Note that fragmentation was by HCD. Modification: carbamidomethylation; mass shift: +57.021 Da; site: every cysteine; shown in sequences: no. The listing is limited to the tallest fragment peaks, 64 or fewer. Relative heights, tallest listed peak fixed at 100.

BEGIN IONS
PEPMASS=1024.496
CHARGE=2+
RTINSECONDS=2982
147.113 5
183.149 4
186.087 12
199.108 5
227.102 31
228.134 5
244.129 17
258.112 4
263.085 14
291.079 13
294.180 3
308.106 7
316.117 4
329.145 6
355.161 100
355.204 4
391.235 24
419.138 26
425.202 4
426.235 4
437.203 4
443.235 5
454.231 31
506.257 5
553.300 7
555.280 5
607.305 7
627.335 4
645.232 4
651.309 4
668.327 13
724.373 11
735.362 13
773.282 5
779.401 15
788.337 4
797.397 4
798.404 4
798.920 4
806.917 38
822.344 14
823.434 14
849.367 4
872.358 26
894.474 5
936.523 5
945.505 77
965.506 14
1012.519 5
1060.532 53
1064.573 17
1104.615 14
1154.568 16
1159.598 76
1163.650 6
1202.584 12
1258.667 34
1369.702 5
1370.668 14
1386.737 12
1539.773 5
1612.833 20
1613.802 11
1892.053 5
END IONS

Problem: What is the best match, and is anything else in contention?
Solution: CFQPEQVVDPIQTDPFK (confident)

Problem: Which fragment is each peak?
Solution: 355.161 is int(QPE), 945.505 is y8, 1159.598 is y10, 1060.532 is y9, 806.917 is y14(2+), 1258.667 is y11, 227.102 is int(PE), 454.231 is int(PEQV), 419.138 is b3-17, 872.358 is b7-17, 391.235 is y3, 1612.833 is y14, 735.362 is y6, 668.327 is int(PEQVVD), 1386.737 is y12, 553.300 is int(PEQVV), 308.106 is b2, 607.305 is y5, 773.282 is b6-17, 228.134 is int(QV), 147.113 is y1, 555.280 is int(PIQTD), 199.108 is int(PE-28), 1369.702 is y12-17, 506.257 is y4, 798.404 is y14-17(2+), 645.232 is b5-17, 294.180 is y2

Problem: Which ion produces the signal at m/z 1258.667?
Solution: You are looking at y11 at m/z 1258.667, which corresponds to the last 11 residues (VVDPIQTDPFK), charge 1+.

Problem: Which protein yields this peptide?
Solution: Microtubule-associated protein 4 (MAP4, P27816), residues 126 to 142.